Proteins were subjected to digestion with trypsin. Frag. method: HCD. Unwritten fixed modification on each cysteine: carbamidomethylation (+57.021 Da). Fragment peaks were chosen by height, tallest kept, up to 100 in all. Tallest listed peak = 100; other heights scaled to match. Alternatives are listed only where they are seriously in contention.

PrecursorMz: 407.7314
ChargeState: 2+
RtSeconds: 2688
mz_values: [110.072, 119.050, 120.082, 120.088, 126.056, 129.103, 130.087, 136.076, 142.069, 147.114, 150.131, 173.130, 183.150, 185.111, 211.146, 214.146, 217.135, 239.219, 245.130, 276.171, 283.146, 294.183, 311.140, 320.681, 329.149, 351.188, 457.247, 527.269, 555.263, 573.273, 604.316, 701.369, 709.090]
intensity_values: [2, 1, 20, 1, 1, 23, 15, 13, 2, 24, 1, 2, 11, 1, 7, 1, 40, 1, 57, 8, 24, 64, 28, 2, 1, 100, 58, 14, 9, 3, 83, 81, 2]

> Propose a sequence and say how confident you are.
LPFYFK
Conf.: almost certain
Close rivals: n/a

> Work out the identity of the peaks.
351.19 -> y5²⁺, 604.32 -> y4, 701.37 -> y5, 294.18 -> y2, 457.25 -> y3, 245.13 -> int(PF), 217.14 -> int(PF-CO), 311.14 -> int(FY), 283.15 -> int(FY-CO), 147.11 -> y1, 129.10 -> y1-H2O, 120.08 -> imm(F), 130.09 -> y1-NH3, 136.08 -> imm(Y), 183.15 -> a2, 555.26 -> int(PFYF), 276.17 -> y2-H2O, 211.15 -> b2

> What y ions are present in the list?
y1, y2, y3, y4 and y5.